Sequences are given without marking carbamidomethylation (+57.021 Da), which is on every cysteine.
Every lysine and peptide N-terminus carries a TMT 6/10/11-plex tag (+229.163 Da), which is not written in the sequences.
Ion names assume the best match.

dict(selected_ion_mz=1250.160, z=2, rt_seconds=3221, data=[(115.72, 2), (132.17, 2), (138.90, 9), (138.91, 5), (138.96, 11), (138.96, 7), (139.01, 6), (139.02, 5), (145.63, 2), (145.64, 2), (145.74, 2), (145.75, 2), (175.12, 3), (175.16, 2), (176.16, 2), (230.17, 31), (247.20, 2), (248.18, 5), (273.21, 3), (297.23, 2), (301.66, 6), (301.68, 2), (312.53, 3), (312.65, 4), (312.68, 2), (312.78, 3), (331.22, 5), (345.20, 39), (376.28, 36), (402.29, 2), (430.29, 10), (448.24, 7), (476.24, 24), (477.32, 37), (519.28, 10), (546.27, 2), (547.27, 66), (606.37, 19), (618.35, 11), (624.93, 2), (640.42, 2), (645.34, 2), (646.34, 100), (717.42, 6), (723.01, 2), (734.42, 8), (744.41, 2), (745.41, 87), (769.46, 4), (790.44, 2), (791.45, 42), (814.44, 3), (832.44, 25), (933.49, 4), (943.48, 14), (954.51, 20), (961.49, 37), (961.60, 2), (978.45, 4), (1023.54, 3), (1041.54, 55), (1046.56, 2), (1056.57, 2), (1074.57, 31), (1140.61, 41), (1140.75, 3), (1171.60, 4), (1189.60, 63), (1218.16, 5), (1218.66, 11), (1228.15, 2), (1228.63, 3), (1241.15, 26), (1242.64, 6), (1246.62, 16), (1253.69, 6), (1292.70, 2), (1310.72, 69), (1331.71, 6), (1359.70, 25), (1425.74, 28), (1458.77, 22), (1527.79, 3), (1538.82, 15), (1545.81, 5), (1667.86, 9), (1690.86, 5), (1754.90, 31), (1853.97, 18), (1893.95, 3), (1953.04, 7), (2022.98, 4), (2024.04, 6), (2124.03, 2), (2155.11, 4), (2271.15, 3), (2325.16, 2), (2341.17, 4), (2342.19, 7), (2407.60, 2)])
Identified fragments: 230.17 cleaved tag, 345.20 b1, 376.28 y1, 448.24 a2, 476.24 b2, 477.32 y2, 519.28 a3, 547.27 b3, 606.37 y3, 618.35 y9-18(2+), 646.34 b4, 717.42 a5, 734.42 y4, 745.41 b5, 791.45 y5, 814.44 b6-18, 832.44 b6, 933.49 a7, 943.48 b7-18, 954.51 y6, 961.49 b7, 1023.54 y7-18, 1041.54 y7, 1056.57 b8-18, 1074.57 b8, 1140.61 y8, 1189.60 b9, 1241.15 precursor-18(2+), 1246.62 b10, 1253.69 y9, 1292.70 y10-18, 1310.72 y10, 1331.71 a11, 1359.70 b11, 1425.74 y11, 1458.77 b12, 1527.79 b13-18, 1538.82 y12, 1545.81 b13, 1667.86 y13, 1690.86 b14-18, 1754.90 y14, 1853.97 y15, 1893.95 b16, 1953.04 y16, 2022.98 b17, 2124.03 b18, 2155.11 y18
Proposed peptides: {"DMAVVSEIDGIVSYGQETK": 0.99}
Elemental formula: C103[13C]8H181N23[15N]2O37S
Theoretical neutral mass: 2498.2980 Da
Share of listed intensity explained: 85%
Cleavages seen: 18 of 18
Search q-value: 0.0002
Protein's organism: Oceanidesulfovibrio marinus
Residues whose order the peaks leave open: none

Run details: The sample analysed here came from Oceanidesulfovibrio marinus. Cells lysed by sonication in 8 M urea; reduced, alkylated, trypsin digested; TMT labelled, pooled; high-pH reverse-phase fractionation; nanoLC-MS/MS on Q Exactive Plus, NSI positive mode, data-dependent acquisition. Recorded for this sample: run type: fraction series; strain: CS1; material: cells. Proteins were subjected to digestion with trypsin. Setup: Q Exactive Plus, HCD.